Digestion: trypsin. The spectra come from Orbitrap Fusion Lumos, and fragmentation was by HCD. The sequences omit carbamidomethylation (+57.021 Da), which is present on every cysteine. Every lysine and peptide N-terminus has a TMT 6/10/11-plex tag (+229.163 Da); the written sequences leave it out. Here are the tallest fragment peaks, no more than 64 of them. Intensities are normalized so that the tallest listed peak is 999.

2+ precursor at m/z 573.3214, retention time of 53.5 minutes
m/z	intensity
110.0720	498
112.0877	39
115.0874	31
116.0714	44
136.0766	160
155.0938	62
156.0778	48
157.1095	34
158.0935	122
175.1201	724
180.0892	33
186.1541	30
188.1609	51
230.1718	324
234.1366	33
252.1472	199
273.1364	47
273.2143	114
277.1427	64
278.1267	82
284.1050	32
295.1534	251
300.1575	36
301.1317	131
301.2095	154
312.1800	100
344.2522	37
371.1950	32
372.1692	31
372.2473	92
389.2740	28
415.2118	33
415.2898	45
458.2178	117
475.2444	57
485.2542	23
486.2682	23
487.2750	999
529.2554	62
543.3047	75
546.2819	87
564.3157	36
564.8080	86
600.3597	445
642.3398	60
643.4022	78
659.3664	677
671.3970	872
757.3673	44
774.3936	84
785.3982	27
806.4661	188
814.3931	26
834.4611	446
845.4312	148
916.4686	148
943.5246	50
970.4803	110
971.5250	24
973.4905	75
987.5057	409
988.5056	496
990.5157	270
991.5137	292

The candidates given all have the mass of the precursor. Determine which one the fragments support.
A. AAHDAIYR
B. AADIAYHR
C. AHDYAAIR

It is B, AADIAYHR.

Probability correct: 0.99
Labelled peaks: 110.0720 [imm. H], 112.0877 [imm. R-NH3], 136.0766 [imm. Y], 157.1095 [y(1)-H2O+], 158.0935 [y(1)-NH3+], 175.1201 [y(1)+], 230.1718 [cleaved tag], 273.1364 [YH-CO internal], 273.2143 [a(1)+], 295.1534 [y(2)-NH3+], 300.1575 [ADI internal], 301.1317 [YH internal], 301.2095 [b(1)+], 312.1800 [y(2)+], 344.2522 [a(2)+], 371.1950 [ADIA internal], 372.1692 [AYH internal], 372.2473 [b(2)+], 458.2178 [y(3)-NH3+], 475.2444 [y(3)+], 485.2542 [IAYH internal], 486.2682 [b(7)++], 487.2750 [b(3)+], 529.2554 [y(4)-NH3+], 546.2819 [y(4)+], 564.3157 [precursor-H2O++], 564.8080 [precursor-NH3++], 600.3597 [b(4)+], 642.3398 [y(5)-NH3+], 643.4022 [a(5)+], 659.3664 [y(5)+], 671.3970 [b(5)+], 757.3673 [y(6)-NH3+], 774.3936 [y(6)+], 806.4661 [a(6)+], 834.4611 [b(6)+], 845.4312 [y(7)+], 943.5246 [a(7)+], 971.5250 [b(7)+]